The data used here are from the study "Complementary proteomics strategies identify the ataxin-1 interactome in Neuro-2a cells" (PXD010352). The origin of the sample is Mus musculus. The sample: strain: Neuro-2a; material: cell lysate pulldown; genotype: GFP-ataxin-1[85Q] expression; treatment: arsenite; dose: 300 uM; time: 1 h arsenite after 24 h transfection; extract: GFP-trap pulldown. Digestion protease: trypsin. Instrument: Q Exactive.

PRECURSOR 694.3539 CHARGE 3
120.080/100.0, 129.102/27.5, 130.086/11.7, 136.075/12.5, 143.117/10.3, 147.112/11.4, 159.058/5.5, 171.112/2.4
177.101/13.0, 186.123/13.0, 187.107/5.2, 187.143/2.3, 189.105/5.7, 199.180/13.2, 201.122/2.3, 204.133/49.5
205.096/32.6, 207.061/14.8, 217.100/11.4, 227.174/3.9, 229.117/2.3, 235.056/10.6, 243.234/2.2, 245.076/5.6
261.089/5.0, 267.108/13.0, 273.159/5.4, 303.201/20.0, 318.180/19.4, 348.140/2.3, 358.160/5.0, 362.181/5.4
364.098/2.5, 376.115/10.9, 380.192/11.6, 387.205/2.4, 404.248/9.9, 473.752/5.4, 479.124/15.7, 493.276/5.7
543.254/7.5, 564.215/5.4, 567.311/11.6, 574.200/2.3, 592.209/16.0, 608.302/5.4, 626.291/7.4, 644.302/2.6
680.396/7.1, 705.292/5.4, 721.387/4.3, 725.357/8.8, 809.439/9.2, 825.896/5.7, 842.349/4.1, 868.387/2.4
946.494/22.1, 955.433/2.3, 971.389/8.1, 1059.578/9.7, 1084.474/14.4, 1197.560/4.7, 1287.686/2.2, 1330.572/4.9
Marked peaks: 147.112 [y1 +K], 204.133 [y2 +G], 303.201 [y3 +V], 404.248 [y4 +T], 567.311 [y5 +Y], 680.396 [y6 +I], 809.439 [y7 +E], 946.494 [y8 +H], 473.752 [y8^2], 1059.578 [y9 +I], 1287.686 [y11 +DL], 825.896 [y14^2 +CME], 205.096 [b2 +FG], 318.180 [b3 +I], 129.102 [y1-H2O], 130.086 [y1-NH3], 186.123 [y2-H2O], 187.107 [y2-NH3], 177.101 [a2], 143.117 [int GI-CO], 171.112 [int GI], 189.105 [int IC-CO], 199.180 [int II-CO], 201.122 [int TV], 207.061 [int CM-CO], 217.100 [int IC], 227.174 [int II], 229.117 [int DL], 235.056 [int CM], 245.076 [int ED], 261.089 [int ME], 267.108 [int HE], 348.140 [int ICM], 358.160 [int EDL], 362.181 [int IHE-H2O], 364.098 [int CME], 376.115 [int MED], 380.192 [int IHE], 387.205 [int GIIC], 479.124 [int CMED], 493.276 [int LIHE], 543.254 [int HEIY], 120.080 [imm. F], 136.075 [imm. Y]
Possible identities: {"FGIICMEDLIHEIYTVGK": "99%"}
Chemical formula: C95H149N21O27S2
Monoisotopic mass: 2080.0373 Da
Bond coverage: 13 of 17
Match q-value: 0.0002
Residues whose order the peaks leave open: F1-G2, C5-E7, D8-L9